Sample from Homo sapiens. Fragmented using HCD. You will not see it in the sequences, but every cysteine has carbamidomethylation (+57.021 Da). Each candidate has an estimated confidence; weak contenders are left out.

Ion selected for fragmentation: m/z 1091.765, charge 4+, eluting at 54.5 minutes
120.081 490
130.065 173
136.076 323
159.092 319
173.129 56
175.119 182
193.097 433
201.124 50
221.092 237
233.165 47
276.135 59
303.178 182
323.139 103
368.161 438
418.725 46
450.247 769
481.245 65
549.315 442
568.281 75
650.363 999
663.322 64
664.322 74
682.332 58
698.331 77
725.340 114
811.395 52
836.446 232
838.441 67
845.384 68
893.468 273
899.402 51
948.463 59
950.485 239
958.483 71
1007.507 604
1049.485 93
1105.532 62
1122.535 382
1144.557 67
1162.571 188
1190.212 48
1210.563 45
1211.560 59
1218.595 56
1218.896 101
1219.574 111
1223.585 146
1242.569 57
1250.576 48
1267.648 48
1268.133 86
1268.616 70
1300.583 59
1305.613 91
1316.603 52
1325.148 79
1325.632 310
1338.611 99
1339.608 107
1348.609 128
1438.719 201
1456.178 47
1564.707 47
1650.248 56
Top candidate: RGHFLSGWHTIYLPDCRPLTVLCDMDTDGGGWTVFQR
Match probability: 0.90
Other contenders: none
Calculated monoisotopic mass: 4363.0514 Da | Bond coverage: 12 of 36 | Protein match: Ficolin-2 (FCN2, Q15485) | Protein positions: 111-147 | Observed mass: 4363.031 Da | Stretches of unproven order: R1-M25
Fragment ions: 120.081: F immonium, 136.076: Y immonium, 159.092: W immonium, 173.129: internal LS-28, 175.119: y1, 201.124: internal LS, 276.135: internal FQ, 303.178: y2, 418.725: y6(2+), 450.247: y3, 549.315: y4, 650.363: y5, 836.446: y6, 893.468: y7, 950.485: y8, 1007.507: y9, 1122.535: y10, 1223.585: y11, 1305.613: b34(3+), 1338.611: y12, 1339.608: y12 iso1